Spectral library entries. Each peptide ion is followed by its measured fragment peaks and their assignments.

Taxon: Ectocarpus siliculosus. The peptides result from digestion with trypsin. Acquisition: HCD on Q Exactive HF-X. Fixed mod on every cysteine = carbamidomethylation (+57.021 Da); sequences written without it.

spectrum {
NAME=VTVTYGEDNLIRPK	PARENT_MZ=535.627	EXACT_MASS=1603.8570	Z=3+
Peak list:
	120.081; I=8
	126.055; I=3
	128.107; I=13
	129.102; I=15 (y1-H2O)
	136.076; I=22 (Y immonium)
	138.091; I=3
	143.118; I=3
	147.112; I=4 (y1)
	149.045; I=4
	155.118; I=4
	167.056; I=7
	171.112; I=3
	173.129; I=40 (a2)
	175.119; I=15
	183.113; I=11 (b2-H2O)
	187.071; I=3
	201.123; I=26 (b2)
	216.123; I=4
	233.129; I=7
	237.123; I=20
	239.095; I=3
	244.166; I=9 (y2)
	261.123; I=5
	265.118; I=5
	281.051; I=6
	282.182; I=5 (b3-H2O)
	299.062; I=37
	358.175; I=5
	359.028; I=5
	374.251; I=100
	400.222; I=3
	400.267; I=8 (y3)
	413.758; I=4
	415.037; I=15
	459.221; I=3
	478.752; I=4
	487.756; I=16
	503.109; I=5
	513.351; I=12 (y4)
	516.249; I=3
	521.287; I=7 (y9++)
	527.276; I=7
	530.587; I=9
	583.249; I=3
	601.259; I=4
	602.820; I=13 (y10++)
	613.344; I=5
	626.435; I=4 (y5)
	644.835; I=3 (y11-NH3++)
	653.343; I=17 (y11++)
	654.333; I=10
	675.831; I=4
	698.314; I=35
	702.876; I=7 (y12++)
	714.388; I=9
	740.480; I=6 (y6)
	753.406; I=5 (y13++)
	855.507; I=7 (y7)
	877.450; I=5
	974.504; I=8
	984.545; I=3 (y8)
	1041.568; I=18 (y9)
	1204.631; I=7 (y10)
	1305.691; I=4 (y11)
}
P(correct): 0.99